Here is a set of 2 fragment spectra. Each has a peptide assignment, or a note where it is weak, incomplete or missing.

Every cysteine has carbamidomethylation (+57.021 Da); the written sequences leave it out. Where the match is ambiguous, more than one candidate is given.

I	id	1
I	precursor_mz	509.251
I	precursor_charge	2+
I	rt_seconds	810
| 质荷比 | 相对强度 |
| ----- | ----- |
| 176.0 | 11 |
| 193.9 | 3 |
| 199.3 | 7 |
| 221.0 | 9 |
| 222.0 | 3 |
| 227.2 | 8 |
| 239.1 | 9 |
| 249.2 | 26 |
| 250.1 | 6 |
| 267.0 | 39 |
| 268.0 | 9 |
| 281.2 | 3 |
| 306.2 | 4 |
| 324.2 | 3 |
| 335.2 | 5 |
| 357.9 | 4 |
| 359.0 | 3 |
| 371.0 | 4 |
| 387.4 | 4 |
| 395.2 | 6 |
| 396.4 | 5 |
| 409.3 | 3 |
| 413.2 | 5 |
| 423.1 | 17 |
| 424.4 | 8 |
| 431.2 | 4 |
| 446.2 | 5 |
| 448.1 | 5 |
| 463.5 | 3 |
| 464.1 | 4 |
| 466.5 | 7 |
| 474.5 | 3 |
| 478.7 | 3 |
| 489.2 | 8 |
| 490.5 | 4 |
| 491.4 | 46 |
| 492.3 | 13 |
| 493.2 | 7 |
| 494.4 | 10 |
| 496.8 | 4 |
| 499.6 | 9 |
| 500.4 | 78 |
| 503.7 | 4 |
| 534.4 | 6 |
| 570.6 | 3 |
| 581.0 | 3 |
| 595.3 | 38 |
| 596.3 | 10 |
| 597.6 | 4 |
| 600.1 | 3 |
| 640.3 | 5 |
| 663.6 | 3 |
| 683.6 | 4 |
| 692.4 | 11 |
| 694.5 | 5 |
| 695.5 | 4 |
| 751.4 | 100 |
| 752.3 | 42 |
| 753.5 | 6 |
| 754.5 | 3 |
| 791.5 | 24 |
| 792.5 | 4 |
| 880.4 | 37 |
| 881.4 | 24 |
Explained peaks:
y2 +CR	335.2
y3 +I	448.1
y4 +F	595.3
y6 +GV	751.4
y7 +E	880.4
b2 +HE	267.0
b3 +G	324.2
b4 +V	423.1
y3-NH3	431.2
b2-H2O	249.2
b3-H2O	306.2
a2	239.1
a4	395.2
p-H2O^2	500.4
y4 isotope	596.3
y6 isotope	752.3
y7 isotope	881.4
Peptide matches:
1. HEGVFICR: 90%

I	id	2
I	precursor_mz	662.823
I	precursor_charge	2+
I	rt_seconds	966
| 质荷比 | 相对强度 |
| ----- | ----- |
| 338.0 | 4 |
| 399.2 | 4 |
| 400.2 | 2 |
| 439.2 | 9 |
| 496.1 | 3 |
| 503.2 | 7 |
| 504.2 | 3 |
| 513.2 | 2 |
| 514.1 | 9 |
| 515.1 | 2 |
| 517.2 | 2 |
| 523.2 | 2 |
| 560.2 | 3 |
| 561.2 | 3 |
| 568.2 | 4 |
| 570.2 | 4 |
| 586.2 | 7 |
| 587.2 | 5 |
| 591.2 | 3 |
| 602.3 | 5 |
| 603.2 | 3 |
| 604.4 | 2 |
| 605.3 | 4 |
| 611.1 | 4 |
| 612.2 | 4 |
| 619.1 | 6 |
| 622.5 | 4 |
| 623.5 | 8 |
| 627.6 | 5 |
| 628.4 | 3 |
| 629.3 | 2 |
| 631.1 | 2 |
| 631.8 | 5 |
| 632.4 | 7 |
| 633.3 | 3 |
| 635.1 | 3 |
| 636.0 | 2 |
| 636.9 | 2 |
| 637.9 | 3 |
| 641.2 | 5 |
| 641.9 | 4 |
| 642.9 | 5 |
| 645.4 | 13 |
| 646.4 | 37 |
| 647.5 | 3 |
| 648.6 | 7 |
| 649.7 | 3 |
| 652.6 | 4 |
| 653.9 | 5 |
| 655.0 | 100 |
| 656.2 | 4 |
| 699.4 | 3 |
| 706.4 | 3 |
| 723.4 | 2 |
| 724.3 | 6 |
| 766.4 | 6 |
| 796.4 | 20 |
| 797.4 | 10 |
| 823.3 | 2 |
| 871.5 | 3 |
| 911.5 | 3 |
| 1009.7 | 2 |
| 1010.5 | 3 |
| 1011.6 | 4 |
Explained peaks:
y4	503.2
y5 +V	602.3
b5	560.2
y4 isotope	504.2
Peptide matches:
1. SVEEDYVTNIR: 60%

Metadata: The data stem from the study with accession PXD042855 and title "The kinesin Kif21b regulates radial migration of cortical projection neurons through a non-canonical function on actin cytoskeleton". Material from Mus musculus was analysed. Enzyme: trypsin. Fragmentation was carried out by CID, with Orbitrap Exploris 480 as the instrument. MS2 resolution: low (0.5 m/z tolerance).